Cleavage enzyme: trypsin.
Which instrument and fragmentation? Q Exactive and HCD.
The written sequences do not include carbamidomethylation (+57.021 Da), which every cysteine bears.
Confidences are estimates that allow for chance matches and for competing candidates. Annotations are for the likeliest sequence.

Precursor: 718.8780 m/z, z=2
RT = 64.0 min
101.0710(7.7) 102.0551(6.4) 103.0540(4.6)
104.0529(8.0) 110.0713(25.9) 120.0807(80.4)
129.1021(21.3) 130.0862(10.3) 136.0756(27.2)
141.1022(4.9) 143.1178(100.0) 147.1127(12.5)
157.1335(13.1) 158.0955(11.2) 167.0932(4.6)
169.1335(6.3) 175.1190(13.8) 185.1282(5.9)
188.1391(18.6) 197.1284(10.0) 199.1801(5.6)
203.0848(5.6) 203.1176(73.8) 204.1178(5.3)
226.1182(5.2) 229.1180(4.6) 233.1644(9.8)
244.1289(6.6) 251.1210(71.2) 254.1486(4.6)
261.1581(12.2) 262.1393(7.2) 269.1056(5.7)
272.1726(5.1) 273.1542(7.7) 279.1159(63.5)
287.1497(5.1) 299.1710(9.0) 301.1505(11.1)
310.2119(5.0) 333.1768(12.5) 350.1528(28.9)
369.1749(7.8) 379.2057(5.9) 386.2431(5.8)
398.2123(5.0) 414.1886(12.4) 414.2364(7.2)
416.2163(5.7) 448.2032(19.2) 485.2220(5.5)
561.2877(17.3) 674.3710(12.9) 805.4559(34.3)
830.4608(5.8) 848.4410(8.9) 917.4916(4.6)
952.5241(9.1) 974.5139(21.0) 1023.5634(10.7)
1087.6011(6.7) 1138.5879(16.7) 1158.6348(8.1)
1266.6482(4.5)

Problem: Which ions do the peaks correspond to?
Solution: 147.11 y1, 262.14 y2, 333.18 y3, 448.20 y4, 561.29 y5, 674.37 y6, 830.46 y8, 917.49 y9, 974.51 y10, 1087.60 y11, 1158.63 y12, 279.12 b2, 350.15 b3, 129.10 y1-H2O, 130.09 y1-NH3, 244.13 y2-H2O, 251.12 a2, 301.15 int. GSGV, 104.05 M immonium, 120.08 F immonium

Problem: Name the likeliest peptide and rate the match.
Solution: FMALGSGVIIDADK
Confidence: very strong
Other candidates: -

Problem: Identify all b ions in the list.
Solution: b2 and b3.

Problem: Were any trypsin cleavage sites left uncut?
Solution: Count: 0.

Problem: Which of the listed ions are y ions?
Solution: y1, y2, y3, y4, y5, y6, y8, y9, y10, y11 and y12.